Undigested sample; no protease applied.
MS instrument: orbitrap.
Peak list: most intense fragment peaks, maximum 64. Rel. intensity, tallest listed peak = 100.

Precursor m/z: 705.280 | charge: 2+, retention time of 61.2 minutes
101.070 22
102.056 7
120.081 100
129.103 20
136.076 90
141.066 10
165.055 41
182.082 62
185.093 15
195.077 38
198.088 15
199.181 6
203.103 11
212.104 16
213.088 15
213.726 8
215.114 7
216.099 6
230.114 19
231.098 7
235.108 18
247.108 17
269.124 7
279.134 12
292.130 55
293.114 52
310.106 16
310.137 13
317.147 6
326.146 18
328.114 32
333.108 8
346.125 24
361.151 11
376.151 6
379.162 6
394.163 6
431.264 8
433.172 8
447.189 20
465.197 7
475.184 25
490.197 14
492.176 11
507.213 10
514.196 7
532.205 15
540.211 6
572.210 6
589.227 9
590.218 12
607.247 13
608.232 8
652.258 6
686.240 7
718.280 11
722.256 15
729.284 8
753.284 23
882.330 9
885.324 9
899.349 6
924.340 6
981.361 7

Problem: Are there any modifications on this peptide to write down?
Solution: No reportable modification.

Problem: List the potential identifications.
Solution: ETDFGGDYGGTQY
ID confidence: firm

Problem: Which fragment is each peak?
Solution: 101.070 = Imm-Q | 102.056 = a1 | 120.081 = Imm-F | 136.076 = Imm-Y | 182.082 = y1 | 198.088 = GGT-H2O internal | 203.103 = a2 | 212.104 = TQ-H2O internal | 213.088 = b2-H2O | 216.099 = GGT internal | 230.114 = TQ internal | 231.098 = b2 | 292.130 = y2-H2O | 293.114 = y2-NH3 | 310.137 = y2 | 328.114 = b3-H2O | 346.125 = b3 | 379.162 = YGGT internal | 394.163 = y3-NH3 | 475.184 = b4-H2O | 507.213 = y5-H2O | 532.205 = b5-H2O | 589.227 = b6-H2O | 607.247 = b6 | 722.256 = b7 | 885.324 = b8 | 899.349 = y9-H2O | 924.340 = b9-H2O | 981.361 = b10-H2O

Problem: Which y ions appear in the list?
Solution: y1 and y2.

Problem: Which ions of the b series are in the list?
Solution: b2, b3, b6, b7 and b8.

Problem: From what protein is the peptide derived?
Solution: Mediator of RNA polymerase II transcription subunit 25 (MED25, Q71SY5), residues 54 to 66.

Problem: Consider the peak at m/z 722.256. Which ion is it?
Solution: You are looking at b7 at m/z 722.256, which corresponds to the first 7 residues (ETDFGGD), charge 1+.